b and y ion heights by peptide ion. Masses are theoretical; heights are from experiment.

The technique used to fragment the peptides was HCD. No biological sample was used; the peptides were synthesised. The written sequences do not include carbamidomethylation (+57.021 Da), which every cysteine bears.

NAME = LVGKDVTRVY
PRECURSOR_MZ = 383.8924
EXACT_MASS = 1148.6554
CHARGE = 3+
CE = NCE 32
       MZ INTENSITY annotation
-----------------------------
  182.081        19       y_1
  213.160         3       b_2
  281.150         2       y_2
  437.251         7       y_3
  440.748        10    y_7 2+
  469.259        16    y_8 2+
  518.793         5    y_9 2+
  538.298        30       y_4
  637.367        39       y_5
  752.394       100       y_6
  880.489         3       y_7
  937.510        11       y_8

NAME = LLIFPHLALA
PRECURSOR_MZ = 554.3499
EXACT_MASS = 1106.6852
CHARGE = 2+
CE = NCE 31
       MZ INTENSITY annotation
-----------------------------
  203.139         9       y_2
  227.175       100       b_2
  340.259        12       b_3
  417.765         2    b_7 2+
  441.266         4    y_8 2+
  453.284         1    b_8 2+
  487.328         2       b_4
  524.319        21       y_5
  621.372        65       y_6
  721.440         3       b_6
  768.440        45       y_7
  881.524        56       y_8
  905.561        10       b_8
  994.608         7       y_9
 1018.645         2       b_9

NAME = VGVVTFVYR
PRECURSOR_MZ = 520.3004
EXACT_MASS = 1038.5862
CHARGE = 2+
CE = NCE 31
       MZ INTENSITY annotation
-----------------------------
  157.097        15       b_2
  175.119         5       y_1
  256.166        44       b_3
  338.182         6       y_2
  343.187         1    y_5 2+
  355.234         5       b_4
  437.251        11       y_3
  456.282         2       b_5
  584.319        31       y_4
  603.350         2       b_6
  685.367       100       y_5
  784.435        77       y_6
  883.504        13       y_7
  940.525        44       y_8

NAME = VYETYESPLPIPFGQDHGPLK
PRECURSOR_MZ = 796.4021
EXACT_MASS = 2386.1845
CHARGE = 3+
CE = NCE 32
       MZ INTENSITY annotation
-----------------------------
  147.113         4       y_1
  263.139        36       b_2
  357.250         3       y_3
  392.182        11       b_3
  414.271        10       y_4
  426.222         1    y_8 2+
  493.229         7       b_4
  499.756         4    y_9 2+
  548.283        67   y_10 2+
  551.330        25       y_5
  604.825         2   y_11 2+
  653.351        18   y_12 2+
  656.293         2       b_5
  666.357         5       y_6
  709.893         3   y_13 2+
  758.420         8   y_14 2+
  785.335         2       b_6
  794.416         2       y_7
  801.936         9   y_15 2+
  851.437        17       y_8
  866.457         3   y_16 2+
  872.367         3       b_7
  947.989         2   y_17 2+
  969.420         3       b_8
  998.505        11       y_9
 1063.034         2   y_19 2+
 1064.505         5   b_19 2+
 1082.504         5       b_9
 1095.558       100      y_10
 1208.642         4      y_11
 1305.695        39      y_12
 1418.779         2      y_13
 1515.832         7      y_14
 1602.864         2      y_15

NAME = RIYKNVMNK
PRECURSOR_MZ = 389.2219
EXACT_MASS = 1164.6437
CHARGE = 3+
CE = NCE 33
       MZ INTENSITY annotation
-----------------------------
  147.113        84       y_1
  261.156       100       y_2
  270.192        73       b_2
  338.200        36    b_5 2+
  387.735        22    b_6 2+
  392.196        97       y_3
  433.256        96       b_3
  491.265        31       y_4
  561.351        95       b_4
  605.308        23       y_5
  675.394        28       b_5

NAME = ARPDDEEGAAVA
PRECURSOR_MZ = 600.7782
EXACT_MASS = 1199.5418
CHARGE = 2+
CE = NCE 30
       MZ INTENSITY annotation
-----------------------------
  189.123        19       y_2
  228.146         4       b_2
  260.160         2       y_3
  407.172         2    b_7 2+
  435.683        24    b_8 2+
  440.225         2       b_4
  471.202        56    b_9 2+
  506.720        26   b_10 2+
  555.252         3       b_5
  556.254         4   b_11 2+
  684.295         3       b_6
  813.337         4       b_7
  870.359        21       b_8
  941.396        36       b_9
 1012.433       100      b_10

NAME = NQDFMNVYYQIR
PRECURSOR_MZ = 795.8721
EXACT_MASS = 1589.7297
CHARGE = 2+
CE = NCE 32
       MZ INTENSITY annotation
-----------------------------
  175.119        25       y_1
  243.109        59       b_2
  288.203        14       y_2
  358.136        56       b_3
  416.262        22       y_3
  505.204        16       b_4
  579.325        42       y_4
  636.245         4       b_5
  742.388       100       y_5
  750.288         3       b_6
  841.457        39       y_6
  849.356         4       b_7
  955.500        87       y_7
 1086.540        71       y_8
 1233.609        49       y_9
 1348.635        76      y_10

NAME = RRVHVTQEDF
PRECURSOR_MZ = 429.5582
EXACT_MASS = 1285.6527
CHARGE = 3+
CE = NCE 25
       MZ INTENSITY annotation
-----------------------------
  166.086        22       y_1
  281.113         7       y_2
  324.706         2    b_5 2+
  375.230         4    b_6 2+
  439.259        22    b_7 2+
  503.781        36    b_8 2+
  561.294       100    b_9 2+

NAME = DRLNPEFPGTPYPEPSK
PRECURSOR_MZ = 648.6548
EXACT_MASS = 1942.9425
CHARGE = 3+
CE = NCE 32
       MZ INTENSITY annotation
-----------------------------
  147.113         7       y_1
  234.145         3       y_2
  250.135         1    b_4 2+
  272.135         2       b_2
  279.150         2    y_5 2+
  298.661         4    b_5 2+
  331.198        47       y_3
  360.682         1    y_6 2+
  363.182         8    b_6 2+
  385.219         1       b_3
  409.208        10    y_7 2+
  436.717         6    b_7 2+
  459.732         3    y_8 2+
  460.240         3       y_4
  488.243         2    y_9 2+
  499.262        55       b_4
  536.769        12   y_10 2+
  557.293        63       y_5
  564.278         1   b_10 2+
  596.315         2       b_5
  720.356        12       y_6
  725.358       100       b_6
  817.409        58       y_7
  872.426        68       b_7
  918.457         4       y_8
  975.478        10       y_9
 1026.500         9       b_9
 1072.531        26      y_10
 1127.548         6      b_10
 1219.599         3      y_11

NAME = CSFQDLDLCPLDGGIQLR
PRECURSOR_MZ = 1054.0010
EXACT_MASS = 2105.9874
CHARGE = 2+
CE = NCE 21
       MZ INTENSITY annotation
-----------------------------
  175.119        12       y_1
  288.203         8       y_2
  416.262        21       y_3
  523.197         8       b_4
  586.367         4       y_5
  638.224        12       b_5
  643.389        25       y_6
  751.308        12       b_6
  758.416        17       y_7
  856.935         4   y_15 2+
  866.335        21       b_7
  930.470        17   y_16 2+
  968.552       100       y_9
  979.419        29       b_8
 1128.583        67      y_10
 1139.450        42       b_9
 1241.667        25      y_11
 1349.586         8      b_11
 1356.694        33      y_12
 1464.613         8      b_12
 1469.778         8      y_13
 1521.635         4      b_13
 1584.805        12      y_14
 1691.740         4      b_15
 1712.864         4      y_15
 1932.883         4      b_17

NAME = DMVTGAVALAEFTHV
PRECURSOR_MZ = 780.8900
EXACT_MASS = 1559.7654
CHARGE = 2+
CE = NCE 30
       MZ INTENSITY annotation
-----------------------------
  118.086         7       y_1
  247.075       100       b_2
  255.145        33       y_2
  346.143        28       b_3
  356.193        17       y_3
  447.191        19       b_4
  503.261        19       y_4
  575.249        29       b_6
  632.304        19       y_5
  703.341        39       y_6
  816.425        35       y_7
  887.462        78       y_8
  986.531        43       y_9
 1057.568        12      y_10
 1114.589        39      y_11
 1215.637        59      y_12

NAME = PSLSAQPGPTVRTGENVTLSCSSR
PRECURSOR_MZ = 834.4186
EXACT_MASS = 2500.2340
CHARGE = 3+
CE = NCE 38
       MZ INTENSITY annotation
-----------------------------
  175.119        23       y_1
  185.092        53       b_2
  262.151         5       y_2
  298.176        16       b_3
  349.183         8       y_3
  385.208        12       b_4
  456.245         6       b_5
  509.214         6       y_4
  584.304         5       b_6
  596.246        11       y_5
  709.330         6       y_6
  733.854         3   y_13 2+
  783.389         3   y_14 2+
  810.377        15       y_7
  882.439         6   y_16 2+
  909.446         4       y_8
  910.950        14   y_17 2+
  959.476       100   y_18 2+
 1023.489        23       y_9
 1059.024        11   y_20 2+
 1102.540        19   y_21 2+
 1120.552         5   b_22 2+
 1152.531         3      y_10
 1159.082         6   y_22 2+
 1202.598         8   y_23 2+
 1209.553        11      y_11
 1310.600        16      y_12